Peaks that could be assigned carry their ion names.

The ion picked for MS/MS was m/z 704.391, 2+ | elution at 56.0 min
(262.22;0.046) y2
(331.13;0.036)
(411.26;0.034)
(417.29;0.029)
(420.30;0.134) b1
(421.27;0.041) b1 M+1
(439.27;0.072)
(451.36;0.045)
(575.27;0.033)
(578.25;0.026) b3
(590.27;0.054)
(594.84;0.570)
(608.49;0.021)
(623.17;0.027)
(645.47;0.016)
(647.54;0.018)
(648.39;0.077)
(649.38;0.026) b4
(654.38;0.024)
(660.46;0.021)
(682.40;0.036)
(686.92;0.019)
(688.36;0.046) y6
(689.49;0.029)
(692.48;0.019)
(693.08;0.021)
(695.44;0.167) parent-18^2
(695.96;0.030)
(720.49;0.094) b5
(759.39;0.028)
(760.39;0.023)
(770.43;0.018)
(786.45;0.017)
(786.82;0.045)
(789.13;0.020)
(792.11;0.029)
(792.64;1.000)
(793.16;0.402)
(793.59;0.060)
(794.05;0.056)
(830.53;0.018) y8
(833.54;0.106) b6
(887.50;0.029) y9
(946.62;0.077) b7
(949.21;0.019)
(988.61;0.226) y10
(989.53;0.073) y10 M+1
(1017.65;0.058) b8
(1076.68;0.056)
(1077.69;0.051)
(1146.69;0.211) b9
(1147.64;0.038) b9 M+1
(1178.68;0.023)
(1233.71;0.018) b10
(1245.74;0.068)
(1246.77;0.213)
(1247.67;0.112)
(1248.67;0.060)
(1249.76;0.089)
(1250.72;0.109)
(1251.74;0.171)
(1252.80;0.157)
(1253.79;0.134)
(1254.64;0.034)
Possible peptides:
1. (tmtpro)-DTGAALLAESR [confident]
PTMs: a TMTpro tag on the N-terminus
Elemental formula: C53[13C]7H103N15[15N]2O21
Share of listed intensity explained: 25%
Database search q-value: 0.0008
Precursor neutral mass: 1406.767 Da

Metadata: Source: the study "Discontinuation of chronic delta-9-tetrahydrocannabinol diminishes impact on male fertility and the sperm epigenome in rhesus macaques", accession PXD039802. The sample was taken from Macaca mulatta. The sample: run type: fraction series; material: seminal fluid; mixed conditions: pre-THC, moderate THC, heavy THC and post-discontinuation samples plus pooled reference. The digest was prepared with trypsin. Spectra were acquired on Orbitrap Fusion. Low-resolution MS/MS; allow 0.5 m/z on fragment masses.